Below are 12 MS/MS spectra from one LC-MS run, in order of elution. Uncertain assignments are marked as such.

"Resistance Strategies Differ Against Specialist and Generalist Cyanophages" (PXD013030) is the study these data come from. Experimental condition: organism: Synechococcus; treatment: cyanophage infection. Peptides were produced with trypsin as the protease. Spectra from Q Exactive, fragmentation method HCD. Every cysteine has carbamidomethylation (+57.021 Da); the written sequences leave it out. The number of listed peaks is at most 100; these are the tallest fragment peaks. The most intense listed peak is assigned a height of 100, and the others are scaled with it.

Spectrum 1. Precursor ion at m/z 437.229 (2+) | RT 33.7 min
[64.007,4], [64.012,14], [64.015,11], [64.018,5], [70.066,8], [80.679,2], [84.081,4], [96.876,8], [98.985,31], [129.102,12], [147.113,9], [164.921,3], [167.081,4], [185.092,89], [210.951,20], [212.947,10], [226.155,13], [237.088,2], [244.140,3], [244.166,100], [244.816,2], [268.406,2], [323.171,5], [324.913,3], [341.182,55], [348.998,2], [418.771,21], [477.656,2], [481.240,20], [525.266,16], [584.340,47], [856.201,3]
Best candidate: no confident match

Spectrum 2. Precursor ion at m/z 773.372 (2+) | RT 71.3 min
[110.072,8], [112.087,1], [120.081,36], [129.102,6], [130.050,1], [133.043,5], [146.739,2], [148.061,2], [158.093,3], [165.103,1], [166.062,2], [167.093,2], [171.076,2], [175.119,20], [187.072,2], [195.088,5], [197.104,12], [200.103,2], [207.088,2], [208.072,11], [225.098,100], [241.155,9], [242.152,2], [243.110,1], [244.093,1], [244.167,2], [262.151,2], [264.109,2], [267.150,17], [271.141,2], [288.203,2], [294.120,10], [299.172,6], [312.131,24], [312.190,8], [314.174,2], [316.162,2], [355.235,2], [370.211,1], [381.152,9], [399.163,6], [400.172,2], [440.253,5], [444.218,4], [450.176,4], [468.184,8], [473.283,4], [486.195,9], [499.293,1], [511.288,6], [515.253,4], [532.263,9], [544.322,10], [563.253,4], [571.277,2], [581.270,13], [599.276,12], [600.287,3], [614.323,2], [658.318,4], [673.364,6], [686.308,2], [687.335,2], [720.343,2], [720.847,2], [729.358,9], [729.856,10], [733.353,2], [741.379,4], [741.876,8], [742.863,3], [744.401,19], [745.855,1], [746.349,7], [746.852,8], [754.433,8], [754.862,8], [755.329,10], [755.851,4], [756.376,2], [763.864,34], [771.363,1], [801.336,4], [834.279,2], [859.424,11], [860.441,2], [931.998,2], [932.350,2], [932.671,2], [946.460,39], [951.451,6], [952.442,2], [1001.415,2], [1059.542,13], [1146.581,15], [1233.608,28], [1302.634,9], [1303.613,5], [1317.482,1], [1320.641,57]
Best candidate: no peptide assigned
Seems to contain ions of: SHSSSISDAEAGQIR, charge 2, m/z 772.87; its peaks: y1 175.119, b2 225.098, y2 288.203, b3 312.131, b4 399.163, y4 473.283, b5 486.195, y5 544.322, b6 599.276, y6 673.364, b7 686.308, y7 744.401, b8 801.336, y8 859.424, y9 946.460, b10 1001.415, y10 1059.542, y11 1146.581, y12 1233.608, y13 1320.641

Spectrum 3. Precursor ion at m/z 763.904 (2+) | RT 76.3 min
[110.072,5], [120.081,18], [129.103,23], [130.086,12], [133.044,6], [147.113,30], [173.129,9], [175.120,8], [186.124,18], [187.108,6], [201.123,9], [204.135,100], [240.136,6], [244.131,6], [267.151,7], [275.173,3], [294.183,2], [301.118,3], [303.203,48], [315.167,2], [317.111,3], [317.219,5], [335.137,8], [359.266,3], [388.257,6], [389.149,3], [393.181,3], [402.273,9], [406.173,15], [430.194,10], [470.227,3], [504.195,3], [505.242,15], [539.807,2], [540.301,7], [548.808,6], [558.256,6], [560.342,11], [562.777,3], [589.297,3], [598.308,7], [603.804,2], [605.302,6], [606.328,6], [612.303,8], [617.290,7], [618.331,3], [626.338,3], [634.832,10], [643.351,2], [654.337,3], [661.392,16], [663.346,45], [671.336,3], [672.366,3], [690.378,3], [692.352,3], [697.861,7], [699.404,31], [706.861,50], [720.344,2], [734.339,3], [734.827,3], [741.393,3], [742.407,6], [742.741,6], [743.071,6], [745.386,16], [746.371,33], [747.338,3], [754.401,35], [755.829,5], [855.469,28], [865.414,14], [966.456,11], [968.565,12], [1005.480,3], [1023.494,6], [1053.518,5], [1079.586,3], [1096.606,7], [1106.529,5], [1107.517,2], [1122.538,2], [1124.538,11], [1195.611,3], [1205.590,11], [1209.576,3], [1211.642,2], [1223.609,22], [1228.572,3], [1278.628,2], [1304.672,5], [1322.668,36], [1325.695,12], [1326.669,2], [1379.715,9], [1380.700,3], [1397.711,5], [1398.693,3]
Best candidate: none found

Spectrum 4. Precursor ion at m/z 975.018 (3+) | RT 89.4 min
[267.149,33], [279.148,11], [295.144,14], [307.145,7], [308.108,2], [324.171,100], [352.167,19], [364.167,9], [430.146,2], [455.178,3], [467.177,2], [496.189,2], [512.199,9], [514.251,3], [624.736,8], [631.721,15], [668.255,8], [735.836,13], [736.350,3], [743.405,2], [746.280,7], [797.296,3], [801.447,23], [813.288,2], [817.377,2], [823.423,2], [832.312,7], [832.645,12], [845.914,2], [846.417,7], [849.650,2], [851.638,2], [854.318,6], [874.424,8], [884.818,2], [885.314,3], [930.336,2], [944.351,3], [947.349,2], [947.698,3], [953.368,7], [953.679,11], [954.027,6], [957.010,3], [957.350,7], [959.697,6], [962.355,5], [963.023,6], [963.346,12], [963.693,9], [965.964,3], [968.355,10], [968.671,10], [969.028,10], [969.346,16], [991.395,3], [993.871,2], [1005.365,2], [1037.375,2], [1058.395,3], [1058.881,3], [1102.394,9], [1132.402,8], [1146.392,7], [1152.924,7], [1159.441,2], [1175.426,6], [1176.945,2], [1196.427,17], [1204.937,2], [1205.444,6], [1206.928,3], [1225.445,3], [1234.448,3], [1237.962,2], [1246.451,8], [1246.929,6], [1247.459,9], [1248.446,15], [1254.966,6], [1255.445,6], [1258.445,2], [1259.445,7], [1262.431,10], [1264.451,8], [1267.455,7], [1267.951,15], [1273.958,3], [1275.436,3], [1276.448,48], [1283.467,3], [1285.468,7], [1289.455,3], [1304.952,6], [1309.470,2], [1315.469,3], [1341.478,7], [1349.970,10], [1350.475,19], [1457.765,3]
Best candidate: unassigned

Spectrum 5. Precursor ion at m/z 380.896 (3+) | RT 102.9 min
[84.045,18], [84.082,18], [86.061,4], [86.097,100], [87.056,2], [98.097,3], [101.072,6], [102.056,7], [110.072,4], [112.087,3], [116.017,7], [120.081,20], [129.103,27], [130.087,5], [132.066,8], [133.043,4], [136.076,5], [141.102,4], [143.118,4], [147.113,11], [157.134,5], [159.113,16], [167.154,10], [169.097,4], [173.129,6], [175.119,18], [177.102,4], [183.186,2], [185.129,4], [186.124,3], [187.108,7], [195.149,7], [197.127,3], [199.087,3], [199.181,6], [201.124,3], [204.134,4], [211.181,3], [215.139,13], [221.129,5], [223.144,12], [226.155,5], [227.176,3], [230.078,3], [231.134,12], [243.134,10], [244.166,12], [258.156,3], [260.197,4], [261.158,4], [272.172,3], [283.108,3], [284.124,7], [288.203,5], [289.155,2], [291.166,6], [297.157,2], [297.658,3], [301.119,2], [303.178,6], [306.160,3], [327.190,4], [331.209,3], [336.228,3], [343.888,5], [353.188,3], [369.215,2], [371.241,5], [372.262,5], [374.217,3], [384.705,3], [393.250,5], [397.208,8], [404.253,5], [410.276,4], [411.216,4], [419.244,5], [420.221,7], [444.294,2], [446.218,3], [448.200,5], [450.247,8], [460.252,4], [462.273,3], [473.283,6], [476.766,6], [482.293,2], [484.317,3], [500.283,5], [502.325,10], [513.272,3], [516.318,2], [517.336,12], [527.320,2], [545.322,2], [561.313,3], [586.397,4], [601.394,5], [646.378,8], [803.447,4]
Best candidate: none found

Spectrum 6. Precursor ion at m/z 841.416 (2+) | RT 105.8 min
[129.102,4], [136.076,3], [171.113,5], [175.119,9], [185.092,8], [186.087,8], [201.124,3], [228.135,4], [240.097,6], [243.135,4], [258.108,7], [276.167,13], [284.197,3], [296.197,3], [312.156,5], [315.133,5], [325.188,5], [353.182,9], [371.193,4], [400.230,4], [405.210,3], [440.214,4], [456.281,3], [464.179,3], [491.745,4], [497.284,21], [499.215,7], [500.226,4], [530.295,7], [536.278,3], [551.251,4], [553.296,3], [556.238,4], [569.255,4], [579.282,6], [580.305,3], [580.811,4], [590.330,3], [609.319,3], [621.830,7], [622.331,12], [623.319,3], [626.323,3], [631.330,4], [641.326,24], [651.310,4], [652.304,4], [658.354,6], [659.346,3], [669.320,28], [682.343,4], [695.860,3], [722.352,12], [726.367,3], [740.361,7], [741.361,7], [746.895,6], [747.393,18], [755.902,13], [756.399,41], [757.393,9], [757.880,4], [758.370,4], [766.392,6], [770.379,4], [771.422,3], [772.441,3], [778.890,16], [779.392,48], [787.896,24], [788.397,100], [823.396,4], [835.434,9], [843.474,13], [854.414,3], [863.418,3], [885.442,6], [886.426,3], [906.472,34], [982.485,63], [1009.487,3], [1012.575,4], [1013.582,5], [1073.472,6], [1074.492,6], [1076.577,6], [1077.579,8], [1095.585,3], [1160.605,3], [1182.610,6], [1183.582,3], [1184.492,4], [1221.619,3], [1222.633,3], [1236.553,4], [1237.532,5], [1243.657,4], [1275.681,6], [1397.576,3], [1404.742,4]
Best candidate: EQLESLPPEEPSAQK 0.85; or none of these 0.15
Order not fixed by the main ion series: E1-Q2, P8-E9, P11-K15
Interpreted peaks:
- y5, 530.295
- y6, 659.346
- y8, 885.442
- y9, 982.485
- y9^2, 491.745
- y10, 1095.585
- y11, 1182.610
- b2, 258.108
- b3, 371.193
- b4, 500.226
- y1-H2O, 129.102
- y6-H2O, 641.326
- y7-H2O, 770.379
- y10-H2O, 1077.579
- b2-H2O, 240.097
- b3-H2O, 353.182
- b5-H2O, 569.255
- b6-H2O, 682.343
- b7-H2O, 779.392
Likely also present: VALCYGQM[+15.9949]NEPPGAR, charge 2, m/z 839.89; its peaks: b2 171.113, y1 175.119, b3 284.197, y4 400.230, y5 497.284, y6 626.323

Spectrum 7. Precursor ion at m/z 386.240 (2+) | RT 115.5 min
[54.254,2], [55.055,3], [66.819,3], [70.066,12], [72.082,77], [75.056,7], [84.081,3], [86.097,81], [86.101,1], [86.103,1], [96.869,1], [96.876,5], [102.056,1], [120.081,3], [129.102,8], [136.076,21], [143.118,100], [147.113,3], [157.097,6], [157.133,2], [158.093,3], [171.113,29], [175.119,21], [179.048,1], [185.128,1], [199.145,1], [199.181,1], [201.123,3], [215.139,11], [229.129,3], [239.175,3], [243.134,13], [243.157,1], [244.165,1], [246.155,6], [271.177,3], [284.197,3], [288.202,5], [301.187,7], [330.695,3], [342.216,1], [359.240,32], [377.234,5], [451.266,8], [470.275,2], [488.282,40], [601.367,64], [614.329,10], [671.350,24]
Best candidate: GLLEAIR 0.90
Order not fixed by the main ion series: G1-L2
Interpreted peaks:
- y1, 175.119
- y2, 288.202
- y3, 359.240
- y4, 488.282
- y5, 601.367
- y5^2, 301.187
- b2, 171.113
- b3, 284.197
- y1-NH3, 158.093
- y2-NH3, 271.177
- y3-NH3, 342.216
- y4-H2O, 470.275
- a2, 143.118
- parent-H2O^2, 377.234
- internal-AI-CO, 157.133
- internal-AI, 185.128
- internal-LE-CO, 215.139
- internal-LE, 243.134
- L/I immonium, 86.097
- E immonium, 102.056

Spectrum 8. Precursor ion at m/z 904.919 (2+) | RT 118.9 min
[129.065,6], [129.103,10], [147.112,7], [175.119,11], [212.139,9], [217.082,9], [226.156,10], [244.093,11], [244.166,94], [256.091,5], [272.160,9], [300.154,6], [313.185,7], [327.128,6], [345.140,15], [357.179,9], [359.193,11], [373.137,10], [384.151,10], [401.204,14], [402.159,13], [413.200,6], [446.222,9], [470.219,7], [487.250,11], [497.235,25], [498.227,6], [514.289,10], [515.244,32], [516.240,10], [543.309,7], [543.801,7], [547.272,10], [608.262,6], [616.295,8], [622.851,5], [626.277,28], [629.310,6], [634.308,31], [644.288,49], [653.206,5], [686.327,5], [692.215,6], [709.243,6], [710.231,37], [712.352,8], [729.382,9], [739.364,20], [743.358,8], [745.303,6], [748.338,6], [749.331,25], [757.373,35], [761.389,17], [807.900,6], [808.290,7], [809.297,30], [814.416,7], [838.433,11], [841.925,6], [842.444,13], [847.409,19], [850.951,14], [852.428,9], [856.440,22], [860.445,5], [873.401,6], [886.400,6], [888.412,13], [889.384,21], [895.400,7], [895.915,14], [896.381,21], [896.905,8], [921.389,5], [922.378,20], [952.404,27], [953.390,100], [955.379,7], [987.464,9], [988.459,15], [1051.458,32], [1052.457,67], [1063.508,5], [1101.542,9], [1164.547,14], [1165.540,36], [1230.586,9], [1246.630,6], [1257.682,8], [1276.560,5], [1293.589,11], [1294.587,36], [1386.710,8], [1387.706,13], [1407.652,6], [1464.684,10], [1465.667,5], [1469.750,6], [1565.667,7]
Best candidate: none found

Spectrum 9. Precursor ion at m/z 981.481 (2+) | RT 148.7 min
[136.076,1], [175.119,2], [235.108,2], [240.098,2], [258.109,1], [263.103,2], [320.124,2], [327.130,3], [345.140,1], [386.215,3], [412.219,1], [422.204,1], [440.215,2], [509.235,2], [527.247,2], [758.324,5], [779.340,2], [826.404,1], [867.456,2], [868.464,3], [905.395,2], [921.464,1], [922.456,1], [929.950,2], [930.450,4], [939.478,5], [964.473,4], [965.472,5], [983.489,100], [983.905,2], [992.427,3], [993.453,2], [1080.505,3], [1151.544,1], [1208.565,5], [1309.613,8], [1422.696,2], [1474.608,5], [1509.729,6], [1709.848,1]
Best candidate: none found

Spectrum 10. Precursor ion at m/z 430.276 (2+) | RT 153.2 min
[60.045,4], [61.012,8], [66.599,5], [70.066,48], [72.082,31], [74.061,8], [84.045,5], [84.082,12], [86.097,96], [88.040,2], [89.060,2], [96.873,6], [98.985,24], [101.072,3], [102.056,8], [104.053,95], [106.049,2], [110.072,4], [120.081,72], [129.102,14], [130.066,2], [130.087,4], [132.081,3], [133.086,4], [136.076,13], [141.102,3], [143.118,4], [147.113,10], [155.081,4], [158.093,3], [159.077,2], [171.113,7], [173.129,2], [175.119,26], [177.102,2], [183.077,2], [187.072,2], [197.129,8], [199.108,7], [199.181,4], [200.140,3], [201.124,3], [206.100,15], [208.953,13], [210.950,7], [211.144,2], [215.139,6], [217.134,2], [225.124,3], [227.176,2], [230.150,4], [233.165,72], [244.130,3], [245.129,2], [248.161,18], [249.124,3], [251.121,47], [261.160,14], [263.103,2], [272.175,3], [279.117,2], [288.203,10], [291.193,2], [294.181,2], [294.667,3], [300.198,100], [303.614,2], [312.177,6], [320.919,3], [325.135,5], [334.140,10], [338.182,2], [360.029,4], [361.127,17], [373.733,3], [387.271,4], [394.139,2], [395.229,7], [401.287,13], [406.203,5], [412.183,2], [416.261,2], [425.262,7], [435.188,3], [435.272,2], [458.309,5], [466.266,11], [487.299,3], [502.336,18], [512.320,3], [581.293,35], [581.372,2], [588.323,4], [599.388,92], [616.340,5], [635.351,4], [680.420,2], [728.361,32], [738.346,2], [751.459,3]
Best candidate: LFPTLIR 0.90
Order not fixed by the main ion series: none
Interpreted peaks:
- y1, 175.119
- y2, 288.203
- y3, 401.287
- y4, 502.336
- y5, 599.388
- y5^2, 300.198
- y6^2, 373.733
- b2, 261.160
- y1-NH3, 158.093
- y5-H2O, 581.372
- y5-H2O^2, 291.193
- a2, 233.165
- internal-PT-CO, 171.113
- internal-TL-H2O, 197.129
- internal-PT, 199.108
- internal-LI-CO, 199.181
- internal-TL, 215.139
- internal-FP-CO, 217.134
- internal-LI, 227.176
- internal-FP, 245.129
- P immonium, 70.066
- T immonium, 74.061
- L/I immonium, 86.097
- F immonium, 120.081
Likely also present: MFDAFTK, charge 2, m/z 430.21; its peaks: y1 147.113, y2 248.161, b2 279.117, y3 395.229, y4 466.266, y5 581.293, y6 728.361

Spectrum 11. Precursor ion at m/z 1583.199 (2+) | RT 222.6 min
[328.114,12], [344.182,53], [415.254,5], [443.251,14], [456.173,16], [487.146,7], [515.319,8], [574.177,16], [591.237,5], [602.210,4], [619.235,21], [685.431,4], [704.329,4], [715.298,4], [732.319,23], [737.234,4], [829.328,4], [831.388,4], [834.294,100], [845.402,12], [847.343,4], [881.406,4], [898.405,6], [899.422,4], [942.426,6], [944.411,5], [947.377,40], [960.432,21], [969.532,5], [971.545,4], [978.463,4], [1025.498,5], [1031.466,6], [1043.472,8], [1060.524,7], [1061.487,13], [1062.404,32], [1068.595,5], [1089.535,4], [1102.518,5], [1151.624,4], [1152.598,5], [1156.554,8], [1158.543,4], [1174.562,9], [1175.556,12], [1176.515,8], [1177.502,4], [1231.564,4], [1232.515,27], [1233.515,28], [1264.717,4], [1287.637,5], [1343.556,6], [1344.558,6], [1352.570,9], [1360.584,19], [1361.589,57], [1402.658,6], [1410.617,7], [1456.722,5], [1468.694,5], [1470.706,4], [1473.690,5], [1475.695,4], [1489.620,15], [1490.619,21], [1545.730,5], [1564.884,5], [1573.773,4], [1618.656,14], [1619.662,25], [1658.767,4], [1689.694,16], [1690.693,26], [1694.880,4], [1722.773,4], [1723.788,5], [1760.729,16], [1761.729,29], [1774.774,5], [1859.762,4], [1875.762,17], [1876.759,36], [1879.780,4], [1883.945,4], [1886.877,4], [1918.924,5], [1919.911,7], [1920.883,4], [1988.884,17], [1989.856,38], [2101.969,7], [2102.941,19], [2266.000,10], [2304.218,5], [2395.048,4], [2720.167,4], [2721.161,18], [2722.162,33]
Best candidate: none found

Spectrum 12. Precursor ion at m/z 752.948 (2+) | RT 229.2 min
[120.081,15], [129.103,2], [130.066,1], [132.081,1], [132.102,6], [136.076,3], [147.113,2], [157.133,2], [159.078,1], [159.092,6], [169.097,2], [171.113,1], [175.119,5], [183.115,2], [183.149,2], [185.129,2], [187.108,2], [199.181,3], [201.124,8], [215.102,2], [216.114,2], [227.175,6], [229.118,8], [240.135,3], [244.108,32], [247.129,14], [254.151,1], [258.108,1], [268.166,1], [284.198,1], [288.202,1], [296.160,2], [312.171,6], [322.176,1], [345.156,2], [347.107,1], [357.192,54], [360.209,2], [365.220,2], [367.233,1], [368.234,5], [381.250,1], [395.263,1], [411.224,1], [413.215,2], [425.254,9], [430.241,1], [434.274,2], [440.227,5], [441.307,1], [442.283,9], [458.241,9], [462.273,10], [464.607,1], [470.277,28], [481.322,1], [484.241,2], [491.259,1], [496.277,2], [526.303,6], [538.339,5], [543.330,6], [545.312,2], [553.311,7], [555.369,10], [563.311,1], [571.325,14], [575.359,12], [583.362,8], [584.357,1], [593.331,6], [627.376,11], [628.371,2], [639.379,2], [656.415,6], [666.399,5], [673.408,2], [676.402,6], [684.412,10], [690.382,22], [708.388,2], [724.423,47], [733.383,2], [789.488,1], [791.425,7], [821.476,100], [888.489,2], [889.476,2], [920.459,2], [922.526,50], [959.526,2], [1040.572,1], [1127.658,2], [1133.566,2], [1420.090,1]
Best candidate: GWLLLTPPPGLLDL 0.90
Order not fixed by the main ion series: G1-W2, P9-L11
Interpreted peaks:
- y1, 132.102
- y2, 247.129
- y3, 360.209
- y6, 627.376
- y7, 724.423
- y8, 821.476
- y9, 922.526
- b2, 244.108
- b3, 357.192
- b4, 470.277
- b5, 583.362
- b6, 684.412
- y2-H2O, 229.118
- b6-H2O, 666.399
- b11-H2O, 1127.658
- a2, 216.114
- a4, 442.283
- a5, 555.369
- a6, 656.415
- internal-GL, 171.113
- internal-LL-CO, 199.181
- internal-LL, 227.175
- internal-PGL, 268.166
- internal-GLL, 284.198
- internal-TPP, 296.160
- internal-PPGL, 365.220
- internal-PGLL, 381.250
- internal-LLLT, 441.307
- internal-PPPGL, 462.273
- internal-PGLLD, 496.277
- internal-PPPGLL, 575.359
- internal-PPGLLD, 593.331
- W immonium, 159.092